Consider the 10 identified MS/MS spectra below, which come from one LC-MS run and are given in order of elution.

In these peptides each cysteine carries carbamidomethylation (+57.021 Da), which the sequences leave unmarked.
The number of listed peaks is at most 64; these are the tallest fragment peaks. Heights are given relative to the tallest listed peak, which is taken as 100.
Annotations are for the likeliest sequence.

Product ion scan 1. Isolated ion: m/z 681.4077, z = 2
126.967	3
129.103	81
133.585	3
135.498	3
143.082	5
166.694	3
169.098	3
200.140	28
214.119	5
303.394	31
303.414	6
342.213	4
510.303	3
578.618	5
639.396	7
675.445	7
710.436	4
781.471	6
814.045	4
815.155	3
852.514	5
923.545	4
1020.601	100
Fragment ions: y6 at 639.396 | y7 at 710.436 | y8 at 781.471 | y9 at 852.514 | y10 at 923.545 | y11 at 1020.601 | b2 at 143.082 | b3 at 214.119 | b4 at 342.213 | b6 at 510.303 | int. PA at 169.098 | int. AK at 200.140
Candidate: AAAKPAAAAPAKAPR
Confidence in the match: 99%
Theoretical neutral mass: 1360.7939 Da

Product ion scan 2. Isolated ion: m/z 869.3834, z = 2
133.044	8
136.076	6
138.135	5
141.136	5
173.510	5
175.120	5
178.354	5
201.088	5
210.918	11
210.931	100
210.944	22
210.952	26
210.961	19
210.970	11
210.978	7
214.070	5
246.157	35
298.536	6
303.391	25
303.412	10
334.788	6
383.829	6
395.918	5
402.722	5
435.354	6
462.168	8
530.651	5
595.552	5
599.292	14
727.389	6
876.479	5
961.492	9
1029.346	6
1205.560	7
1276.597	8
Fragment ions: y1 at 175.120 | y2 at 246.157 | y5 at 599.292 | y6 at 727.389 | y8 at 961.492 | y10 at 1205.560 | y11 at 1276.597 | b2 at 201.088 | b4 at 462.168 | imm. C(cam) at 133.044 | imm. Y at 136.076
Candidate: AECTAEDAYKHTDAR
Confidence in the match: 99%
Theoretical neutral mass: 1736.7424 Da

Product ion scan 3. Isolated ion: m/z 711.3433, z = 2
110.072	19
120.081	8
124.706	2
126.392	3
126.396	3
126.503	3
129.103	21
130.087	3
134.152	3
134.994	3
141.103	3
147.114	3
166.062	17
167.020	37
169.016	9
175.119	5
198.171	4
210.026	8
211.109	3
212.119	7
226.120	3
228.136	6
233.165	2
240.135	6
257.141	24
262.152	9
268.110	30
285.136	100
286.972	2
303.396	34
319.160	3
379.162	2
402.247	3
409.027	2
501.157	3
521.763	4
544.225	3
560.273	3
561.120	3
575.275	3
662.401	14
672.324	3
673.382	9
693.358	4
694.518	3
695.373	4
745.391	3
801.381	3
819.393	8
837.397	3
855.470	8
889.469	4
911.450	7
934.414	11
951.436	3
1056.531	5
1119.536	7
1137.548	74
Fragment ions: y1 at 147.114 | y3 at 319.160 | y6 at 695.373 | y8 at 911.450 | y10 at 1137.548 | b2 at 285.136 | y1-H2O at 129.103 | y1-NH3 at 130.087 | y10-H2O at 1119.536 | y10-H2O++ at 560.273 | a2 at 257.141 | int. PETDT at 544.225 | int. PETDTK at 672.324 | imm. H at 110.072 | imm. F at 120.081
Candidate: FHPETDTKFDGK
Confidence in the match: 90%
Theoretical neutral mass: 1420.6623 Da

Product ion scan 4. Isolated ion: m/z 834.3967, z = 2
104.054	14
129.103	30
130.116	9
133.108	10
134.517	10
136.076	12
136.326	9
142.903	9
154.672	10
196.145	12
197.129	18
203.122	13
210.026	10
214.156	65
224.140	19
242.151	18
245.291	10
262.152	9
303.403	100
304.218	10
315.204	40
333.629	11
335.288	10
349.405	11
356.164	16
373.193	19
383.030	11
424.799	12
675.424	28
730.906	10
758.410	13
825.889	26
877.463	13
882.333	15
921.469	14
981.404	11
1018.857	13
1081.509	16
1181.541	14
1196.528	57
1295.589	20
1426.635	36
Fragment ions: y3 at 315.204 | y7 at 758.410 | y8 at 921.469 | y9 at 1081.509 | y10 at 1196.528 | y11 at 1295.589 | y12 at 1426.635 | b2 at 242.151 | b3 at 373.193 | y1-H2O at 129.103 | b2-H2O at 224.140 | b3-NH3 at 356.164 | a2 at 214.156 | precursor-NH3++ at 825.889 | imm. M at 104.054 | imm. Y at 136.076
Candidate: QIMVDCYGKEEPAK
Confidence in the match: 99%
Theoretical neutral mass: 1666.7695 Da

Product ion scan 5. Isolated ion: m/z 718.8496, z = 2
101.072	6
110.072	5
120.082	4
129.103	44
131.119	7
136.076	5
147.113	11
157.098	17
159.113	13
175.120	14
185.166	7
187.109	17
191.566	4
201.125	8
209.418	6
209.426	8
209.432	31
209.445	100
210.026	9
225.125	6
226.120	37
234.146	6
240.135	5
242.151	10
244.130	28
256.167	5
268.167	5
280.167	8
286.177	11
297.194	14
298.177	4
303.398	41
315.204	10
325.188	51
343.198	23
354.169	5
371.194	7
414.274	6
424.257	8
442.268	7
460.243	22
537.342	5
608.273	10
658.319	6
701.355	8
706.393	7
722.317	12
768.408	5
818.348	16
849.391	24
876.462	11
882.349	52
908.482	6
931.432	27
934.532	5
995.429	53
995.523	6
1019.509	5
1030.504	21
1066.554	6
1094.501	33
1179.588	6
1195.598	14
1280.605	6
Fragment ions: y1 at 147.113 | y5 at 608.273 | y6 at 722.317 | y7 at 882.349 | y8 at 995.429 | y9 at 1094.501 | y11 at 1280.605 | b2 at 157.098 | b3 at 244.130 | b4 at 343.198 | b5 at 442.268 | y6-CH4SO at 658.319 | y7-CH4SO at 818.348 | y8-CH4SO at 931.432 | y9-CH4SO at 1030.504 | b3-H2O at 226.120 | b4-H2O at 325.188 | b5-H2O at 424.257 | b6-H2O at 537.342 | a2 at 129.103 | a4 at 315.204 | a5 at 414.274 | int. VS-CO at 159.113 | int. VS at 187.109 | int. VSV-H2O at 268.167 | int. VSV at 286.177 | imm. Q at 101.072
Candidate: GVSVVICNGM(ox)QEK
Confidence in the match: 99%
Theoretical neutral mass: 1435.6799 Da
Likely interfering peptide: LQEASTTSAPIYR (2+, m/z 718.88): y1 at 175.120 | b2 at 242.151 | b3 at 371.194 | y6 at 706.393 | y8 at 908.482 | y9 at 995.523 | y10 at 1066.554 | y11 at 1195.598

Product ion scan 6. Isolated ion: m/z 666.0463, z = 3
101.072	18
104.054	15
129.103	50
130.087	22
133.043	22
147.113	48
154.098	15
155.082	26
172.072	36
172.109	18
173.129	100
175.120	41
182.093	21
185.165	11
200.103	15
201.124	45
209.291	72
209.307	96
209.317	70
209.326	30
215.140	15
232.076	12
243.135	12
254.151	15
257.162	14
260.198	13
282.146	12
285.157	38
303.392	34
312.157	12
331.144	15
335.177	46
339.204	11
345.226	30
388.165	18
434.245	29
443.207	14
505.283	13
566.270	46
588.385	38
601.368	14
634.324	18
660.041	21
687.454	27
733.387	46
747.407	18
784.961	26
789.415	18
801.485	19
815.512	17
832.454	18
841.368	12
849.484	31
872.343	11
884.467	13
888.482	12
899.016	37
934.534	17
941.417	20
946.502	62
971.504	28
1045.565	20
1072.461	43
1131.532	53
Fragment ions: y1 at 175.120 | y5 at 588.385 | y6 at 687.454 | y7 at 815.512 | y13++ at 784.961 | y14++ at 849.484 | y15++ at 899.016 | y16++ at 934.534 | b2 at 200.103 | b2-H2O at 182.093 | b3-NH3 at 282.146 | b7-NH3 at 841.368 | a1 at 101.072 | a2 at 172.109 | precursor-H2O+++ at 660.041 | imm. C(cam) at 133.043
Candidate: QAVENCRPLLQVTAIKR
Confidence in the match: 99%
Theoretical neutral mass: 1995.1048 Da
Likely interfering peptide: TVCSHIENMIK (2+, m/z 666.33): y1 at 147.113 | b2 at 201.124 | y2 at 260.198 | y4 at 505.283 | y5 at 634.324 | y6 at 747.407 | y7 at 884.467 | b8 at 941.417 | y8 at 971.504 | b9 at 1072.461 | y9 at 1131.532

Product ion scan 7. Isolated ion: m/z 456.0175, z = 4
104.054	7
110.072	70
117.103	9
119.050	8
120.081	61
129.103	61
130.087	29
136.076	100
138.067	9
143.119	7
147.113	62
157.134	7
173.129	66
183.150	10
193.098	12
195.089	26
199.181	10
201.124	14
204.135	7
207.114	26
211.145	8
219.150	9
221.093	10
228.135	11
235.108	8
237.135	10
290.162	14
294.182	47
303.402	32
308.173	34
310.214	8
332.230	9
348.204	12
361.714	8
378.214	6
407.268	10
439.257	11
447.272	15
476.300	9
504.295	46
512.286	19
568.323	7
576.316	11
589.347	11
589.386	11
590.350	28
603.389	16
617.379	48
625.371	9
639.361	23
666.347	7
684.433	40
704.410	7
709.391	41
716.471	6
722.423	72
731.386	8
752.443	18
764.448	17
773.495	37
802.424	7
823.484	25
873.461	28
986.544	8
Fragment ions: y1 at 147.113 | y4 at 512.286 | y5 at 625.371 | y6 at 722.423 | y6++ at 361.714 | b2 at 235.108 | b7 at 731.386 | b8 at 802.424 | b9 at 873.461 | b10 at 986.544 | y1-H2O at 129.103 | y1-NH3 at 130.087 | y6-H2O at 704.410 | b15-H2O++ at 764.448 | a2 at 207.114 | int. PLH at 348.204 | int. PLHV at 447.272 | int. PLHVE at 576.316 | imm. H at 110.072 | imm. Y at 136.076
Candidate: YAARPATAALIPLHVEK
Confidence in the match: 99%
Theoretical neutral mass: 1820.0309 Da

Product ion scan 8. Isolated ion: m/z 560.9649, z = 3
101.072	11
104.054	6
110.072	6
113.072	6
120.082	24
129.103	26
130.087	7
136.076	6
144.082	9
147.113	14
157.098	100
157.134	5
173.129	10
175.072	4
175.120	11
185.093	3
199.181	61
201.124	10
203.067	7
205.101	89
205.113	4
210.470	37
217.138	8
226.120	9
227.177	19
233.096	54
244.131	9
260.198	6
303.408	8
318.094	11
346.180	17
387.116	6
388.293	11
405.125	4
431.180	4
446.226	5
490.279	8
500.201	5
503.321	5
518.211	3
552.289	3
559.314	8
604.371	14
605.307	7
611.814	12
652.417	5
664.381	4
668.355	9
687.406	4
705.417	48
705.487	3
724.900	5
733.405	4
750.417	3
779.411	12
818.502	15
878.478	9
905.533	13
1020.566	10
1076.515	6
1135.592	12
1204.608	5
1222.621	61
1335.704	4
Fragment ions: y1 at 147.113 | y2 at 260.198 | y3 at 388.293 | y4 at 503.321 | y5 at 604.371 | y6 at 705.417 | y7 at 818.502 | y8 at 905.533 | y9 at 1020.566 | y10 at 1135.592 | y11 at 1222.621 | y11++ at 611.814 | y12 at 1335.704 | y12++ at 668.355 | y13++ at 724.900 | b2 at 233.096 | b3 at 346.180 | y1-H2O at 129.103 | y1-NH3 at 130.087 | y6-H2O at 687.406 | y11-H2O at 1204.608 | a2 at 205.101 | int. IS-CO at 173.129 | int. SD-CO at 175.072 | int. LI-CO at 199.181 | int. IS at 201.124 | int. SD at 203.067 | int. LI at 227.177 | int. DK at 244.131 | int. SDD at 318.094 | int. SDDS at 405.125 | int. ISDD at 431.180 | int. TTDK at 446.226 | imm. M at 104.054
Candidate: TMLISDDSITTDKLK
Confidence in the match: 99%
Theoretical neutral mass: 1679.8652 Da

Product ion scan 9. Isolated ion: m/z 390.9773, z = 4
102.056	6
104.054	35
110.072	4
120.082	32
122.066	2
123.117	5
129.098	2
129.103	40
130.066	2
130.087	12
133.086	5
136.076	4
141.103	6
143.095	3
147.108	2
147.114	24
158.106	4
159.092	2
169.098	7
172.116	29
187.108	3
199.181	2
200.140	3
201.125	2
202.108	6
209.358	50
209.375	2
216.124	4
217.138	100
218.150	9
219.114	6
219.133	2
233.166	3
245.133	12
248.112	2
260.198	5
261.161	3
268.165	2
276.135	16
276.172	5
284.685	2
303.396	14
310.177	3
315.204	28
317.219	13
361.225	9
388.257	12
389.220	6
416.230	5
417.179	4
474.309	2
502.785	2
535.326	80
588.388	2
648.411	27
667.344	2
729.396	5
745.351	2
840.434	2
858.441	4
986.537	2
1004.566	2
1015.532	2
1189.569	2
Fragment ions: y1 at 147.114 | y2 at 218.150 | y3 at 315.204 | y3++ at 158.106 | b2 at 276.172 | b5 at 588.388 | b9 at 1004.566 | b9++ at 502.785 | b11+++ at 416.230 | y1-H2O at 129.103 | y1-NH3 at 130.087 | y2-H2O at 200.140 | y2-NH3 at 201.125 | y8-H2O at 858.441 | imm. E at 102.056 | imm. F at 120.082
Candidate: FKLKAPFGDELPAK
Confidence in the match: 90%
Theoretical neutral mass: 1559.8712 Da
Likely interfering peptide: MIFAGLK (2+, m/z 390.23): b2 at 245.133 | y2 at 260.198 | y3 at 317.219 | y4 at 388.257 | y5 at 535.326 | y6 at 648.411

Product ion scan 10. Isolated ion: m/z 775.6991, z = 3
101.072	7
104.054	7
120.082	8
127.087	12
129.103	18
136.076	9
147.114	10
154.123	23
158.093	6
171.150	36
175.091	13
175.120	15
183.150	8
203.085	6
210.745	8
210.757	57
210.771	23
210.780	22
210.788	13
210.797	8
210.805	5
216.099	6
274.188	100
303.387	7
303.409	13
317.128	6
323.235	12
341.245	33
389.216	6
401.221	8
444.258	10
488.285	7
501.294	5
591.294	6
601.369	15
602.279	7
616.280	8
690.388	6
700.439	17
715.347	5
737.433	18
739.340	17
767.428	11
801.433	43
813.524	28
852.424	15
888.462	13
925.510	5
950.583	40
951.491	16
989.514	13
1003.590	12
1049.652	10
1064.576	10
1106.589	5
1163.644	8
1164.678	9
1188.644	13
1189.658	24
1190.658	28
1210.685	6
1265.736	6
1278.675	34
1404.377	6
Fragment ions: y1 at 175.120 | y4 at 444.258 | y5 at 591.294 | y7 at 801.433 | y7++ at 401.221 | y8 at 888.462 | y9 at 989.514 | b2 at 203.085 | b6 at 616.280 | b7 at 715.347 | y1-NH3 at 158.093 | y7-CH4SO at 737.433 | y9-CH4SO at 925.510 | a2 at 175.091 | imm. Q at 101.072 | imm. M at 104.054
Candidate: AMDQGLVGMSMTNTSPLM(ox)APTR
Confidence in the match: 90%
Theoretical neutral mass: 2324.0633 Da

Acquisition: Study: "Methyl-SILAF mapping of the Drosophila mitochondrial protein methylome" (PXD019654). Sample source (organism): Drosophila melanogaster. Enzyme used for proteolysis: trypsin. Fragmentation mode: HCD.